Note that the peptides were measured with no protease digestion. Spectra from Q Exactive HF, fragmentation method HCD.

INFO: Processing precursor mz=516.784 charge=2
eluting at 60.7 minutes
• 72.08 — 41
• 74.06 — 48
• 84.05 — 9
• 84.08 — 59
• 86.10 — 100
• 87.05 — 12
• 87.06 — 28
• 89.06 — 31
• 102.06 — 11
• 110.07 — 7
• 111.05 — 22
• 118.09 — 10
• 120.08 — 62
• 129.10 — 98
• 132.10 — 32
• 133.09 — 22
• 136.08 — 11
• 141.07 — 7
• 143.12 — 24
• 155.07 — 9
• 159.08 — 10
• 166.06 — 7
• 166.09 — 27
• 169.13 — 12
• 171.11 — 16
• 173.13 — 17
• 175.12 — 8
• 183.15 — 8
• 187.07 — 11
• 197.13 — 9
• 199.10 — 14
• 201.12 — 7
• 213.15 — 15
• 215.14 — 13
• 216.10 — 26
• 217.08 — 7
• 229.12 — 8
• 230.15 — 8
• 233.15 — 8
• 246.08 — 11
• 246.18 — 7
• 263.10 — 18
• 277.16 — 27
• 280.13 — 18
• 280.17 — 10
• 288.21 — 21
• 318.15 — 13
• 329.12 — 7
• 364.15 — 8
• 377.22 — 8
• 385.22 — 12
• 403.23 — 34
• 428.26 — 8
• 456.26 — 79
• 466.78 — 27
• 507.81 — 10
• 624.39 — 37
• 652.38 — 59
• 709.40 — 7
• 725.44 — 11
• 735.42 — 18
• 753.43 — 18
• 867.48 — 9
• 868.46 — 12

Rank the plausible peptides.
1) REVAPVTNF: 0.99

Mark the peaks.
456.26 b_4
120.08 imm F
652.38 b_6
74.06 imm T
72.08 imm V
624.39 a_6
87.06 imm N
166.09 y_1
277.16 b_5++
280.13 y_2
753.43 b_7
735.42 b_7-H2O
263.10 y_2-NH3
385.22 b_3
102.06 imm E
725.44 a_7
84.05 imm E-H2O
867.48 b_8
377.22 b_7++
428.26 a_4
364.15 y_3-NH3

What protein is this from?
G patch domain-containing protein 2-like (GPATCH2L, Q9NWQ4), residues 77 to 85.